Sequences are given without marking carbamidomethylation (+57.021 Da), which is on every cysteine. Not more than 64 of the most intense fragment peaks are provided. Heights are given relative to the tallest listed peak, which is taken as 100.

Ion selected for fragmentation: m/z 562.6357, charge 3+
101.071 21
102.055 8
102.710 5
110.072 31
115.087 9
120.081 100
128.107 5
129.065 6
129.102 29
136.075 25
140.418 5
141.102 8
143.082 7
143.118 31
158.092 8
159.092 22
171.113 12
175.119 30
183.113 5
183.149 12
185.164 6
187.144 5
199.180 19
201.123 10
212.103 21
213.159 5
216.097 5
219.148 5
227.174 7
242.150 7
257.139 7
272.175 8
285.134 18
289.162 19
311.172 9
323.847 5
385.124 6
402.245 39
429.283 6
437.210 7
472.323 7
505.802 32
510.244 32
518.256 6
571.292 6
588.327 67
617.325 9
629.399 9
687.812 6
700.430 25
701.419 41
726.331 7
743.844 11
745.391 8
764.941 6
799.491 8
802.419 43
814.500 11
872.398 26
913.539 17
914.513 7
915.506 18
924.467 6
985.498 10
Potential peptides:
#1 HFPQFSQILWIGGR - high
PTMs: none; Formula: C81H116N22O18; Calculated monoisotopic mass: 1684.8838 Da; Error: +0.9 ppm; Intensity explained: 57%; Bonds covered: 8 of 13; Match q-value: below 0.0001; Protein's organism: Mus musculus; Order taken from the database: H1-F2, P3-Q4, F5-Q7
Peak annotations: {"F immonium": 120.081, "y5": 588.327, "y6": 701.419, "y4": 402.245, "b4": 510.244, "H immonium": 110.072, "internal-IG-28": 143.118, "y1": 175.119, "b7": 872.398, "W immonium": 159.092, "Q immonium": 101.071, "internal-IL-28": 199.180, "y3": 289.162, "b2": 285.134, "internal-IG": 171.113, "y7": 814.500, "b8": 985.498, "y1-17": 158.092, "internal-QI": 242.150, "b6-18": 726.331, "internal-IL": 227.174, "a2": 257.139, "y5-17": 571.292, "internal-SQ": 216.097}

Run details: The sample derives from Mus musculus. Experimental condition: strain: E14 embryonic stem cells; material: nuclear extract; genotype: endogenous N-terminal FLAG-HA-tagged Kat6b; treatment: FLAG affinity purification, bait KAT6B; extract: anti-FLAG pull-down eluate, in-gel trypsin digest. enzyme=trypsin. Mass spectrometer Orbitrap Fusion Lumos, fragmentation HCD.